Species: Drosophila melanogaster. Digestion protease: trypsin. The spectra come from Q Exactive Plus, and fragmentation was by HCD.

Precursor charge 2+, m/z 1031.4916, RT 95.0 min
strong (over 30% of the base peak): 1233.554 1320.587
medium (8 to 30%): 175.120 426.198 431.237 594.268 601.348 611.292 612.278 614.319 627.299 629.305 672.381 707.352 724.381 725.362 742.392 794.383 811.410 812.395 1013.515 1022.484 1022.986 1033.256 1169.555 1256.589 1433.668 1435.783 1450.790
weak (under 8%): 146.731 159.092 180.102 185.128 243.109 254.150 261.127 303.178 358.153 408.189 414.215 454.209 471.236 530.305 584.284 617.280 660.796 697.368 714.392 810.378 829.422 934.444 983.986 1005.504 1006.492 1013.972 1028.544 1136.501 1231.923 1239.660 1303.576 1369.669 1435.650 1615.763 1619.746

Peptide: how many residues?
19 residues.

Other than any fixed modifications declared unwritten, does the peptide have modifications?
Yes, it bears oxidation on M12.

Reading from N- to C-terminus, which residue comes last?
Arginine, symbol R.

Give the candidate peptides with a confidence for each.
GTLGNWISPSDM(ox)DAAVQQR - confident

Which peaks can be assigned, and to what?
175.120 [y1] | 303.178 [y2] | 431.237 [y3] | 530.305 [y4] | 601.348 [y5] | 672.381 [y6] | 934.444 [y8] | 1136.501 [y10] | 1233.554 [y11] | 617.280 [y11²⁺] | 1320.587 [y12] | 660.796 [y12²⁺] | 1433.668 [y13] | 1619.746 [y14] | 810.378 [y14²⁺] | 629.305 [b6] | 742.392 [b7] | 829.422 [b8] | 1013.515 [b10] | 414.215 [y3-NH3] | 1169.555 [y11-CH4SO] | 1256.589 [y12-CH4SO] | 1369.669 [y13-CH4SO] | 254.150 [b3-H2O] | 426.198 [b5-NH3] | 611.292 [b6-H2O] | 612.278 [b6-NH3] | 724.381 [b7-H2O] | 725.362 [b7-NH3] | 811.410 [b8-H2O] | 812.395 [b8-NH3] | 714.392 [a7] | 1022.484 [parent-H2O²⁺] | 358.153 [int(GNW)] | 471.236 [int(LGNW)] | 159.092 [imm. W] | 1022.986 [parent-H2O²⁺ M+1]

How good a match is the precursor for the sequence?
Error +4.9 ppm vs. calculated m/z 1031.4866.